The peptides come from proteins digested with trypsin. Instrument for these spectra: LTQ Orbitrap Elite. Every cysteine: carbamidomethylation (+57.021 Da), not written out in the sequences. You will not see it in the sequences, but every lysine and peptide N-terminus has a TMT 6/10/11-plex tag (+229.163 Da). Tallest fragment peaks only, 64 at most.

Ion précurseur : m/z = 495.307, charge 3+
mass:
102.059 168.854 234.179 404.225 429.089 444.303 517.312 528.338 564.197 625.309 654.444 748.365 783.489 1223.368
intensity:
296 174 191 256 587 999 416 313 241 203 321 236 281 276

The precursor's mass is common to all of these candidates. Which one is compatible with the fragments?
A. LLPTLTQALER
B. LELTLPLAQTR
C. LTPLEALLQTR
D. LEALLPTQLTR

Final answer: C, LTPLEALLQTR. In terms of matched b and y ions, the counts are 1 for A, 1 for B, 5 for C and 1 for D.

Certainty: very strong, 99%
Assigned peaks: 404.23 -> y3 +QTR; 517.31 -> y4 +L; 444.30 -> b2 +LT; 654.44 -> b4 +PL; 783.49 -> b5 +E